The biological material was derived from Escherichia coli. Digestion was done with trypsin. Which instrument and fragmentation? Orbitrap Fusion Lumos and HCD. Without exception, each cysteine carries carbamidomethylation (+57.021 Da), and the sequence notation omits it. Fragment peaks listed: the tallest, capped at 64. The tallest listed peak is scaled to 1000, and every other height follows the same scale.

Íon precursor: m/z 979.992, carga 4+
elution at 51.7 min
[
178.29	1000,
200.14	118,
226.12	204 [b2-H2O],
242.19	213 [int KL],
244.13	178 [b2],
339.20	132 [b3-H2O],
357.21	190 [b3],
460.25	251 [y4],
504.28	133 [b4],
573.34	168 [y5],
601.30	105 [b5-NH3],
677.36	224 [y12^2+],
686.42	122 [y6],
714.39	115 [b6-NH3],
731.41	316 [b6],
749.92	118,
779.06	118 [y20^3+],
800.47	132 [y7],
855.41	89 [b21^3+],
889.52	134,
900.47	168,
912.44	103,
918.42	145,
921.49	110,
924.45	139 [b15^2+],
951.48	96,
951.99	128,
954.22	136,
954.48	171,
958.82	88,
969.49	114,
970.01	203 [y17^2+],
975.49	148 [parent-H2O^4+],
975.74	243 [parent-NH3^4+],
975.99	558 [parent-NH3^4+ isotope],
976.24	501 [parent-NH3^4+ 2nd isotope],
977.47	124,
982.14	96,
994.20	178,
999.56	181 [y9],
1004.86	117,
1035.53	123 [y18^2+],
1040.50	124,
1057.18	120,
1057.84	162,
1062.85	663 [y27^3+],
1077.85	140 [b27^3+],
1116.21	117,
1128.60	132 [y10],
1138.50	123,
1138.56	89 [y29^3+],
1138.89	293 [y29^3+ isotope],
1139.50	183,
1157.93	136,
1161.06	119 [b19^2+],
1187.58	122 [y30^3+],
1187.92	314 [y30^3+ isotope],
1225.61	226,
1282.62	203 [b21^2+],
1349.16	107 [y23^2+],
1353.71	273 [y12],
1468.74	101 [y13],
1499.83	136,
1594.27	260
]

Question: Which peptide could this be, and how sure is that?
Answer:
#1 DKLFNLPFNMNTFHQMWGVKDPQEAQNIINAQK, 99%

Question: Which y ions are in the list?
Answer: y4, y5, y6, y7, y9, y10, y12, y13, y17, y18, y20, y23, y27, y29 and y30.

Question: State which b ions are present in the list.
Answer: b2, b3, b4, b6, b15, b19, b21 and b27.

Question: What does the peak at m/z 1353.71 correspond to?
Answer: At m/z 1353.71: y12, corresponding to the last 12 residues (PQEAQNIINAQK), charge 1+.